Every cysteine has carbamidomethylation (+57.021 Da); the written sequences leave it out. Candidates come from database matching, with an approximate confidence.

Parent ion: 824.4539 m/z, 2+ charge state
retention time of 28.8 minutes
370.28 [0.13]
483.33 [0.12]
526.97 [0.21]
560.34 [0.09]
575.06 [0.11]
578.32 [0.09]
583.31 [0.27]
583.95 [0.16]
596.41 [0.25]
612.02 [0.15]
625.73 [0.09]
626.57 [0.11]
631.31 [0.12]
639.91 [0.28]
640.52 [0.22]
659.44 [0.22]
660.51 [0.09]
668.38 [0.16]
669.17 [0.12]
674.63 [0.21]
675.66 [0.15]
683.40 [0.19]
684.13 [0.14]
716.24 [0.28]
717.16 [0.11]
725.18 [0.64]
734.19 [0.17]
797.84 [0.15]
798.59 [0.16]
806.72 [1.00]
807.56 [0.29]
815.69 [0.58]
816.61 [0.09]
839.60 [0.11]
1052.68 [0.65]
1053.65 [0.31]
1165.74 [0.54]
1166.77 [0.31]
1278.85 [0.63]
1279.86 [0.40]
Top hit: QRIVENVNVIISTY (near certain)
PTMs: none; Molecular formula: C73H122N20O23; Matched intensity: 48%; Bonds covered: 6 of 13; Protein: Elongation factor 2 (EEF2, P13639); Location: 179-192; Organism: Homo sapiens; Observed mass: 1646.893 Da; Order not shown by the fragments: Q1-E5, N6-V7, N8-V9, S12-T13
Marked peaks:
370.28 [0.13] (y3 or a3)
483.33 [0.12] (y4)
526.97 [0.21] (b9²⁺)
560.34 [0.09] (unassigned)
575.06 [0.11] (unassigned)
578.32 [0.09] (y5-H2O)
583.31 [0.27] (unassigned)
583.95 [0.16] (unassigned)
596.41 [0.25] (y5)
612.02 [0.15] (unassigned)
625.73 [0.09] (unassigned)
626.57 [0.11] (b5)
631.31 [0.12] (unassigned)
639.91 [0.28] (b11²⁺)
640.52 [0.22] (unassigned)
659.44 [0.22] (unassigned)
660.51 [0.09] (unassigned)
668.38 [0.16] (unassigned)
669.17 [0.12] (unassigned)
674.63 [0.21] (unassigned)
675.66 [0.15] (unassigned)
683.40 [0.19] (unassigned)
684.13 [0.14] (unassigned)
716.24 [0.28] (unassigned)
717.16 [0.11] (unassigned)
725.18 [0.64] (unassigned)
734.19 [0.17] (b13²⁺)
797.84 [0.15] (unassigned)
798.59 [0.16] (unassigned)
806.72 [1.00] (unassigned)
807.56 [0.29] (unassigned)
815.69 [0.58] (precursor-H2O²⁺)
816.61 [0.09] (unassigned)
839.60 [0.11] (b7)
1052.68 [0.65] (b9)
1053.65 [0.31] (b9 M+1)
1165.74 [0.54] (b10)
1166.77 [0.31] (b10 M+1)
1278.85 [0.63] (b11)
1279.86 [0.40] (b11 M+1)

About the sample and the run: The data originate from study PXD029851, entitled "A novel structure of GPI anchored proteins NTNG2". Sample: Homo sapiens. Recorded for this sample: strain: Expi293F; material: purified protein from PI-PLC-released cell supernatant; genotype: transient expression of HA-NTNG2; extract: HA affinity purification, in-gel chymotrypsin digest. The protease here was chymotrypsin. Data acquired on LTQ Orbitrap Velos. Fragments were measured at unit resolution, so match them within 0.5 m/z.